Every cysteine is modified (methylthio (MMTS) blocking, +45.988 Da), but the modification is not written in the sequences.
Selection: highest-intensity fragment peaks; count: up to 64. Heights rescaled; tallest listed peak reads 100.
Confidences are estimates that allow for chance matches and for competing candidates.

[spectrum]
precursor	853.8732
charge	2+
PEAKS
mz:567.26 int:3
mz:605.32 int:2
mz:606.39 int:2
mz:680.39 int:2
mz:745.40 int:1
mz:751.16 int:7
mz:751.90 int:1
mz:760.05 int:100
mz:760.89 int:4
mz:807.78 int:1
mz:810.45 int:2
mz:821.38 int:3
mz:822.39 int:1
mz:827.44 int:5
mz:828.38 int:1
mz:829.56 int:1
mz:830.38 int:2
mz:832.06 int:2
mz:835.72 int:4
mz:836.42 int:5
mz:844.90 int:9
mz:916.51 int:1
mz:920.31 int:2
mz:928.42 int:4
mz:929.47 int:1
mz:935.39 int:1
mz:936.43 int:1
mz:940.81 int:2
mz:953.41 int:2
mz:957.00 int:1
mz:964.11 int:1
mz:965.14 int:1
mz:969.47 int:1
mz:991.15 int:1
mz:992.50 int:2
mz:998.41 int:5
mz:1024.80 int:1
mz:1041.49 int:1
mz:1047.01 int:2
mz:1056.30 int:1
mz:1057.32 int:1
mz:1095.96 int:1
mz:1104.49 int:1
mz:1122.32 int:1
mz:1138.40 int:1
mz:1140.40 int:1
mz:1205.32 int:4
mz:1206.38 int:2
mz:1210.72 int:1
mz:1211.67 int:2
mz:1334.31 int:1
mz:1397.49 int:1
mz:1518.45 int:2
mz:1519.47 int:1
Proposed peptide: STPSECQTFIQEYK 99%
Mods: only the fixed ones
Formula: C73H111N17O26S2
Precursor mass error: -0.5 ppm
Matched intensity: 62%
Bonds covered: 6 of 13
Stretches of unproven order: S1-T2, P3-E5, C6-Q7, Q11-K14
Peak assignments: {"y4": 567.26, "y5": 680.39, "y6": 827.44, "y7": 928.42, "y9": 1205.32, "y12++": 760.05, "p-H2O++": 844.90, "y6 13C": 828.38, "y7 13C": 929.47, "y9 13C": 1206.38}

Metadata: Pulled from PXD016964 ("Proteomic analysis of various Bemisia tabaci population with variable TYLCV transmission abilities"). Species: Bemisia tabaci. Conditions of this sample: material: whole adult insects; medium: cotton seedlings. Digestion protease: trypsin. MS/MS acquired on LTQ Orbitrap Velos. Fragment tolerance: 0.5 m/z.